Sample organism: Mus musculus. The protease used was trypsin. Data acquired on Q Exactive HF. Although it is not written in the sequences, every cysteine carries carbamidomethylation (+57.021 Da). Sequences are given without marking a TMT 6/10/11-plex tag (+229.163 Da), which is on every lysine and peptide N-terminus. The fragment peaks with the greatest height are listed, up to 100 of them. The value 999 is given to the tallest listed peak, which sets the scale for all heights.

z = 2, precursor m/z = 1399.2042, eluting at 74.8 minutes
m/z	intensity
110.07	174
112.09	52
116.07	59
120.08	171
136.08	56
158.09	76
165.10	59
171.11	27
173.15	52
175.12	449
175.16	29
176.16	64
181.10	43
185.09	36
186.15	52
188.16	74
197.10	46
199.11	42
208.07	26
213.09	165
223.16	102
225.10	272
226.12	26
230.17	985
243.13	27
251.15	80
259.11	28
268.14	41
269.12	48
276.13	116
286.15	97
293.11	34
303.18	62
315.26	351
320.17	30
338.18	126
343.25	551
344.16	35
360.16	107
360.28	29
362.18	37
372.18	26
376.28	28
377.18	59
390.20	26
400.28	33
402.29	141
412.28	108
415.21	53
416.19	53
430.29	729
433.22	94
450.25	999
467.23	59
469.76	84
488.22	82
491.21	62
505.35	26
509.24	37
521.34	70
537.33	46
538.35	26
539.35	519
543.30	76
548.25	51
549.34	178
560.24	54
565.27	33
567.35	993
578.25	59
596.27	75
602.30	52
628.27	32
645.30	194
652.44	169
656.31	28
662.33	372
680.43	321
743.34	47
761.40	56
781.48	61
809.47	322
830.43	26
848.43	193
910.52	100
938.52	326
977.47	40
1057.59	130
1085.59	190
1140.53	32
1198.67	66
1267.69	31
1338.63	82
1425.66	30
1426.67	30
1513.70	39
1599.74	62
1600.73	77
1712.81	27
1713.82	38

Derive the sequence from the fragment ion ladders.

Precursor: m/z 1399.2042; charge: 2+; neutral mass: 2796.394 Da.

y series, read from the C-terminus, starting from water plus a proton (19.018):
y1 175.12: +156.10 = R
y2 303.18: +128.06 = Q
y3 450.25: +147.07 = F
y4 565.27: +115.02 = D
y5 662.33: +97.06 = P
y6 761.40: +99.07 = V
y7 848.43: +87.03 = S
y8 977.47: +129.04 = E
y9 1140.53: +163.06 = Y
y11 1338.63: +198.10 = possibly P + T (order not shown)
y12 1425.66: +87.03 = S
y14 1599.74: +174.08 = tentatively S + S
y15 1712.81: +113.07 = L/I
The whole peptide (MH+) lies 1084.59 above the last y ion, matching an unread stretch

Reading the b ions from the N-terminus, with a proton (1.007) as the start:
b1 343.25: +342.24 = L/I with the terminal +229.16
b2 430.29: +87.04 = S
b3 567.35: +137.06 = H
b4 680.43: +113.08 = L/I
b5 809.47: +129.04 = E
b6 938.52: +129.05 = E
b7 1085.59: +147.07 = F
b8 1198.67: +113.08 = L/I

Sequence with mass gaps: LSHLEEFL<174.08>S<198.10>YESVPDFQR. I and L are not distinguished.

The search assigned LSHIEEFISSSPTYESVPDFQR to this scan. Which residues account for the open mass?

SS accounts for the 174.08 gap (calc. 174.064).
PT accounts for the 198.10 gap (calc. 198.100).
The whole peptide comes to 2796.381 Da, against 2796.394 measured.

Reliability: 0.99
Assigned peaks: 450.25 -> y3 | 567.35 -> b3 | 230.17 -> tag ion | 430.29 -> b2 | 343.25 -> b1 | 539.35 -> a3 | 175.12 -> y1 | 662.33 -> y5 | 315.26 -> a1 | 938.52 -> b6 | 809.47 -> b5 | 680.43 -> b4 | 225.10 -> int SH | 645.30 -> y5-NH3 | 848.43 -> y7 | 1085.59 -> b7 | 549.34 -> b3-H2O | 110.07 -> imm. H | 120.08 -> imm. F | 652.44 -> a4 | 213.09 -> int PD | 402.29 -> a2 | 1057.59 -> a7 | 338.18 -> int SHI | 276.13 -> int FQ | 412.28 -> b2-H2O | 360.16 -> int PDF | 223.16 -> int HI-CO | 910.52 -> a6 | 286.15 -> y2-NH3 | 433.22 -> y3-NH3 | 488.22 -> int PDFQ | 1338.63 -> y11 | 251.15 -> int HI | 1600.73 -> y14 isotope | 158.09 -> y1-NH3 | 1198.67 -> b8 | 491.21 -> int PTYE | 303.18 -> y2 | 1599.74 -> y14 | 781.48 -> a5 | 467.23 -> int SHIE | 578.25 -> int PTYES | 761.40 -> y6 | 136.08 -> imm. Y | 112.09 -> imm. R-NH3 | 548.25 -> y4-NH3 | 197.10 -> int SH-CO | 181.10 -> int PT-H2O | 199.11 -> int PT | 977.47 -> y8 | 1713.82 -> y15 isotope | 509.24 -> int HIEE | 185.09 -> int SP | 293.11 -> int YE | 565.27 -> y4 | 1140.53 -> y9 | 1267.69 -> b9-H2O | 1426.67 -> y12 isotope | 1425.66 -> y12 | 320.17 -> int SHI-H2O | 171.11 -> int PT-CO | 1712.81 -> y15 | 243.13 -> int IE | 390.20 -> int EFI | 372.18 -> int IEE